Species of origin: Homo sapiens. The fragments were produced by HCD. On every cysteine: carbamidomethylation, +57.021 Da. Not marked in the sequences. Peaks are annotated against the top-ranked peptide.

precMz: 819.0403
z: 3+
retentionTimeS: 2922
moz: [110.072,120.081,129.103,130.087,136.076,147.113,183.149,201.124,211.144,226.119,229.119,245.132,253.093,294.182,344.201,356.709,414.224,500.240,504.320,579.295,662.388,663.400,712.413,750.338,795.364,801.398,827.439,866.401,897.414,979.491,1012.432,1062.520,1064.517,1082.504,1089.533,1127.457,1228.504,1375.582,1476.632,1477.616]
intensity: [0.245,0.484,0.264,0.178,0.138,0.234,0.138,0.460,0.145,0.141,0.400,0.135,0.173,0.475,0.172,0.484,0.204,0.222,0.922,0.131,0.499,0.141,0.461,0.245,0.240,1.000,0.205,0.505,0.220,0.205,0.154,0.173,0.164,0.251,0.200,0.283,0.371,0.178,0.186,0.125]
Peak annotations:
866.401 → b8+
120.081 → imm(F)
1228.504 → y10+
1127.457 → y9+
750.338 → y6+
110.072 → imm(H)
795.364 → b7+
500.240 → y4+
897.414 → y7+
979.491 → b9+
1476.632 → y12+
1375.582 → y11+
1062.520 → b10-H2O+
253.093 → b2+
1012.432 → y8+
136.076 → imm(Y)
579.295 → b5+
Assignment: HDVINSEAITFTDDFSYGMHR
Assignment confidence: 99%
Competing matches: none
Chemical formula: C107H155N29O36S | Monoisotopic mass: 2454.0910 Da | Precursor error: +3.3 ppm | Matched intensity: 36% | Bonds covered: 12 of 20 | Protein's organism: Homo sapiens | Observed mass: 2454.099 Da